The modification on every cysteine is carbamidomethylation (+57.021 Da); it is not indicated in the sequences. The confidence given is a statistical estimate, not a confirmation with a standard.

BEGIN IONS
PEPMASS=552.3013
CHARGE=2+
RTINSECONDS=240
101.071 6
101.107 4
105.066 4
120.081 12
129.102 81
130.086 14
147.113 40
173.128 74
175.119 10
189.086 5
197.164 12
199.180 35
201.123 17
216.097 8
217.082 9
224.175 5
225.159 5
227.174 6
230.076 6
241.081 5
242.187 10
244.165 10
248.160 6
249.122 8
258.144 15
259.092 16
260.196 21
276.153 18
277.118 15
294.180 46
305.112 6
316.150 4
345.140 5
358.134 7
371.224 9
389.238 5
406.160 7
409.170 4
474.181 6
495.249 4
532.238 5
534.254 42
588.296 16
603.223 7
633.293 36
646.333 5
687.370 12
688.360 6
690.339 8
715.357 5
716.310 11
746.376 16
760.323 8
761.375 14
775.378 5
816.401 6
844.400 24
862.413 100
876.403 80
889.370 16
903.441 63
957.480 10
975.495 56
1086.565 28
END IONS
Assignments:
imm(Q) 101.071
a1 101.107
y1-H2O 129.102
y1-NH3 130.086
y1 147.113
b2-H2O 224.175
b2-NH3 225.159
b2 242.187
y2 260.196
internal-SEQ 345.140
y3-H2O 371.224
y3 389.238
internal-SEQE 474.181
y5 646.333
b6 715.357
y6 775.378
a7 816.401
b7 844.400
y7 862.413
b8 957.480
y8 975.495
Proposed peptide: KLSEQEELK
Reliability: confident, 99%
Next best: none close
Formula: C47H82N12O18 | Theoretical neutral mass: 1102.5870 Da | Bonds covered: 7 of 8 | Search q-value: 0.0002 | Measured neutral mass: 1102.588 Da

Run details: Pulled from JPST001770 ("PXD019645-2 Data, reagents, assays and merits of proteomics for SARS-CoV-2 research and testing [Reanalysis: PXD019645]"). The study provides deep-scale proteomes of cell lines used in SARS-CoV-2 research (Calu-3, Caco-2, ACE2-transfected A549 and Vero E6) and follows proteome changes in Vero E6 cells on viral infection. It also builds spectral libraries for DIA and PRM assays of SARS-CoV-2 proteins. Cleaved with trypsin. What were the spectra measured on? Orbitrap Fusion Lumos.